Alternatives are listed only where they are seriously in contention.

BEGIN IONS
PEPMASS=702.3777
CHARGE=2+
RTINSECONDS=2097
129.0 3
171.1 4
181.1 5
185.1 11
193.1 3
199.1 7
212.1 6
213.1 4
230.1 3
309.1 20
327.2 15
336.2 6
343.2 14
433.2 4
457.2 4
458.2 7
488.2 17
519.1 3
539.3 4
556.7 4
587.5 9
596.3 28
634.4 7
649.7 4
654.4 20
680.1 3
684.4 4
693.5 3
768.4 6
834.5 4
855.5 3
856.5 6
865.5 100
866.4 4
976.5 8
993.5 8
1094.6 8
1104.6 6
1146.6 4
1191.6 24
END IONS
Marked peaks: y1 at 185.1; y3 at 343.2; y4 at 458.2; y6 at 654.4; y7 at 768.4; y8 at 865.5; y8²⁺ at 433.2; y9 at 993.5; y10 at 1094.6; y11 at 1191.6; y11²⁺ at 596.3; y9-NH3 at 976.5; y9-H2O²⁺ at 488.2; y11-H2O²⁺ at 587.5; a11 at 1104.6; precursor-H2O²⁺ at 693.5; y8+i at 866.4
Assignment: VLPTQPNPVDASR(+10)
Confidence: 0.99
Molecular formula: C54[13C]6H100N14[15N]4O20 | Calculated mass: 1402.7444 Da | Precursor mass error: -2.5 ppm | Explained intensity: 68% | Bonds covered: 9 of 12 | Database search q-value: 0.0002 | From protein: ER membrane protein complex subunit 1 (EMC1, Q8N766) | Protein positions: 276-288

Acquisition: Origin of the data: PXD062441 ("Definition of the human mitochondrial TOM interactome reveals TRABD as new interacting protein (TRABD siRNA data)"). Derived from Homo sapiens. Conditions of this sample: strain: HEK293 Flp-In T-REx; material: whole cell lysate; medium: SILAC DMEM high glucose with 10% dialyzed FBS; time: 72 h after siRNA transfection; silac mix: TRABD siRNA versus non-targeting siRNA. The digest was prepared with trypsin. MS2 spectra: HCD, acquired on Orbitrap Ascend. Fragment m/z values are accurate only to about 0.5.